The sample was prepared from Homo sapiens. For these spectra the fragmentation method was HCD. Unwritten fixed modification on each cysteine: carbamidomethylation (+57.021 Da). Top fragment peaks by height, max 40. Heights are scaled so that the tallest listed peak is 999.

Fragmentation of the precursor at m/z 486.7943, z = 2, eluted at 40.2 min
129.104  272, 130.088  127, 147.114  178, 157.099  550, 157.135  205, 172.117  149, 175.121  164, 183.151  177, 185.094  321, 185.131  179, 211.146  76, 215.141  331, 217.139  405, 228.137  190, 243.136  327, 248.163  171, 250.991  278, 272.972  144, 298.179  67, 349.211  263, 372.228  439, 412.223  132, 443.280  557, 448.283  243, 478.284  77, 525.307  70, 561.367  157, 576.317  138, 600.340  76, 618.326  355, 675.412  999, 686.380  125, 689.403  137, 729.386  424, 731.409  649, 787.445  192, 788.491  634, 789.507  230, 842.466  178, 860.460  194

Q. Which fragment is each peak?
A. y1 at 147.11 | y2 at 248.16 | y3 at 349.21 | y4 at 448.28 | y5 at 561.37 | y6 at 675.41 | y7 at 788.49 | y8++ at 443.28 | b2 at 185.09 | b3 at 298.18 | b4 at 412.22 | b5 at 525.31 | y1-H2O at 129.10 | y1-NH3 at 130.09 | a2 at 157.10 | p-NH3++ at 478.28 | internal-PI-CO at 183.15 | internal-PI at 211.15 | internal-IN at 228.14

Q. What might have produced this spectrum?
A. SPINIVTTK, almost certain

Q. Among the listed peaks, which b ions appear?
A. b2, b3, b4 and b5.

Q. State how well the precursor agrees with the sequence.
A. With a calculated m/z of 486.7898, the error comes to +9.1 ppm.

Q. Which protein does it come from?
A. Carbonic anhydrase 4 (CA4, P22748), residues 52 to 60.